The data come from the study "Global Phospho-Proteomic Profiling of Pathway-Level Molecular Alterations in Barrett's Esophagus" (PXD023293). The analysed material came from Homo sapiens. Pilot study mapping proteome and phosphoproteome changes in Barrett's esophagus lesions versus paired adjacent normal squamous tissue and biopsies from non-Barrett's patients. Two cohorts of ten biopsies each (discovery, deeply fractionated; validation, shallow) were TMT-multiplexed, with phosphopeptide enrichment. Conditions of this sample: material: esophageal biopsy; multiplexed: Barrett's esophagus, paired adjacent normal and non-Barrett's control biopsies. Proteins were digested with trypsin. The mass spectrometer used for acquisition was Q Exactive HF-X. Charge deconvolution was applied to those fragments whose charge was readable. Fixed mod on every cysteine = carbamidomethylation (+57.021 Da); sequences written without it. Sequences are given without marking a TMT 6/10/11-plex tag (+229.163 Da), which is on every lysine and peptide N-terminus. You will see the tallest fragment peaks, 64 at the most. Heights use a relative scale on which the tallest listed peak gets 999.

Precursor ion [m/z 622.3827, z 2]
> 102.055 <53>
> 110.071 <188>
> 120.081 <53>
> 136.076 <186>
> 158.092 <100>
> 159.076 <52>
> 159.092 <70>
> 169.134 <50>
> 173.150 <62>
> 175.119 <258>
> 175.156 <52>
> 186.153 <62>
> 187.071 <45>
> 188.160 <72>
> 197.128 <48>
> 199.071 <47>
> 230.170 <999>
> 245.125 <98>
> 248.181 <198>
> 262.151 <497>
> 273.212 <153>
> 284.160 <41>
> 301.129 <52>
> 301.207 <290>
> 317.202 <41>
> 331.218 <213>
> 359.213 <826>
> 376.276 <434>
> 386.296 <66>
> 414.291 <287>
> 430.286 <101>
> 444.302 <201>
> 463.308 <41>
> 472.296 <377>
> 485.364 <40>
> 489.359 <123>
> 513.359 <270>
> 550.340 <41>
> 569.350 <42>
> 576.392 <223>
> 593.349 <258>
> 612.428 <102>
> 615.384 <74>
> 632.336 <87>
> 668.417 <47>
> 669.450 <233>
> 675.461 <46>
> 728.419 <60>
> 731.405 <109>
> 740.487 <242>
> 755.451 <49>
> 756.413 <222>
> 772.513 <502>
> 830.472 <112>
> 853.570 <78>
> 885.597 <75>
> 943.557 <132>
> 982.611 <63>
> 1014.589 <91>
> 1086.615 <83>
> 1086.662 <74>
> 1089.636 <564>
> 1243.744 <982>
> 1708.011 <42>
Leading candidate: ALVVGALESR
Match confidence: 99%
Competing matches: none
Monoisotopic mass: 1242.7499 Da
Error: +0.8 ppm
Matched intensity: 38%
Cleavages seen: 9 of 9
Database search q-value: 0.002
Protein: Leukotriene A-4 hydrolase (LTA4H, P09960)
Residues: 204-213
Precursor neutral mass: 1242.751 Da
Order not fixed by the main ion series: none
Matched peaks:
> 102.055 <53> "imm E"
> 110.071 <188> "n/a"
> 120.081 <53> "n/a"
> 136.076 <186> "n/a"
> 158.092 <100> "y1-NH3"
> 159.076 <52> "n/a"
> 159.092 <70> "n/a"
> 169.134 <50> "n/a"
> 173.150 <62> "n/a"
> 175.119 <258> "y1"
> 175.156 <52> "n/a"
> 186.153 <62> "n/a"
> 187.071 <45> "n/a"
> 188.160 <72> "n/a"
> 197.128 <48> "n/a"
> 199.071 <47> "n/a"
> 230.170 <999> "whole tag"
> 245.125 <98> "y2-NH3"
> 248.181 <198> "n/a"
> 262.151 <497> "y2"
> 273.212 <153> "a1"
> 284.160 <41> "n/a"
> 301.129 <52> "n/a"
> 301.207 <290> "b1"
> 317.202 <41> "n/a"
> 331.218 <213> "n/a"
> 359.213 <826> "n/a"
> 376.276 <434> "n/a"
> 386.296 <66> "a2"
> 414.291 <287> "b2"
> 430.286 <101> "n/a"
> 444.302 <201> "n/a"
> 463.308 <41> "n/a"
> 472.296 <377> "n/a"
> 485.364 <40> "a3"
> 489.359 <123> "n/a"
> 513.359 <270> "b3"
> 550.340 <41> "n/a"
> 569.350 <42> "n/a"
> 576.392 <223> "n/a"
> 593.349 <258> "n/a"
> 612.428 <102> "b4"
> 615.384 <74> "n/a"
> 632.336 <87> "y6"
> 668.417 <47> "n/a"
> 669.450 <233> "b5"
> 675.461 <46> "n/a"
> 728.419 <60> "n/a"
> 731.405 <109> "y7"
> 740.487 <242> "b6"
> 755.451 <49> "n/a"
> 756.413 <222> "n/a"
> 772.513 <502> "n/a"
> 830.472 <112> "y8"
> 853.570 <78> "b7"
> 885.597 <75> "n/a"
> 943.557 <132> "y9"
> 982.611 <63> "b8"
> 1014.589 <91> "n/a"
> 1086.615 <83> "n/a"
> 1086.662 <74> "n/a"
> 1089.636 <564> "n/a"
> 1243.744 <982> "n/a"
> 1708.011 <42> "n/a"